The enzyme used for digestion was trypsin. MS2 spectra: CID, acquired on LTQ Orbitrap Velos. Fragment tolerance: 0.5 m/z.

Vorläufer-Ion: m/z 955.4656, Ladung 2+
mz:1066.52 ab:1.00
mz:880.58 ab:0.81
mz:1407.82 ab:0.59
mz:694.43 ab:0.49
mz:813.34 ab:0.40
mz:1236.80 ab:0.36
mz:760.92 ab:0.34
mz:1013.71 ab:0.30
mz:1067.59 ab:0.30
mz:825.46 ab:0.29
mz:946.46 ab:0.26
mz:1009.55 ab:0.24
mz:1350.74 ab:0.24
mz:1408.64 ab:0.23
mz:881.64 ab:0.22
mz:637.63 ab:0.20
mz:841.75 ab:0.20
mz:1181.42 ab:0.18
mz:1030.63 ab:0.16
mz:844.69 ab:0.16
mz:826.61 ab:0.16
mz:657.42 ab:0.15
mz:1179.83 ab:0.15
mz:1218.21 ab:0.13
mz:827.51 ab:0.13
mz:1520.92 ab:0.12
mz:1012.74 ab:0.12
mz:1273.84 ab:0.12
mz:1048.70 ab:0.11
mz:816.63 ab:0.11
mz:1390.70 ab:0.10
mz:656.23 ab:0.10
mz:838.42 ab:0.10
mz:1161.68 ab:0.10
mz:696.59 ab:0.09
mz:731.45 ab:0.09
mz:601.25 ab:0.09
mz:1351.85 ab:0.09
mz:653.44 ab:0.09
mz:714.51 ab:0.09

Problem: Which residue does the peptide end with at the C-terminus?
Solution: Leucine or isoleucine (L/I)

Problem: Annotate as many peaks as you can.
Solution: {"637.63": "y6", "694.43": "y7 +G", "880.58": "y9 +GE", "1009.55": "y10 +E", "1066.52": "y11 +G", "1179.83": "y12 +L", "1236.80": "y13 +G", "1350.74": "y14 +N", "1407.82": "y15 +G", "1520.92": "y16 +L", "760.92": "y16^2", "825.46": "y17^2 +E", "731.45": "b7", "844.69": "b8 +L", "1030.63": "b10 +GE", "1273.84": "b13 +GEG", "841.75": "b17^2", "1048.70": "y11-18", "1161.68": "y12-18", "1390.70": "y15-17", "657.42": "b6-17", "714.51": "b7-17", "1012.74": "b10-18", "1013.71": "b10-17", "816.63": "a8", "946.46": "parent-18^2", "881.64": "y9 isotope", "1067.59": "y11 isotope", "1351.85": "y14 isotope", "1408.64": "y15 isotope"}

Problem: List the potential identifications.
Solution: FLELGNGLGEGEGPSSHPL
Reliability: 0.99

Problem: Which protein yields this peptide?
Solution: Zinc finger protein 316 (ZNF316, A6NFI3), residues 578 to 596.

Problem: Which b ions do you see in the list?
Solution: b7, b8, b10, b13 and b17.

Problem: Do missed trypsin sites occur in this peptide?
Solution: It has none.

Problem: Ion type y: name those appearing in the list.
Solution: y6, y7, y9, y10, y11, y12, y13, y14, y15, y16 and y17.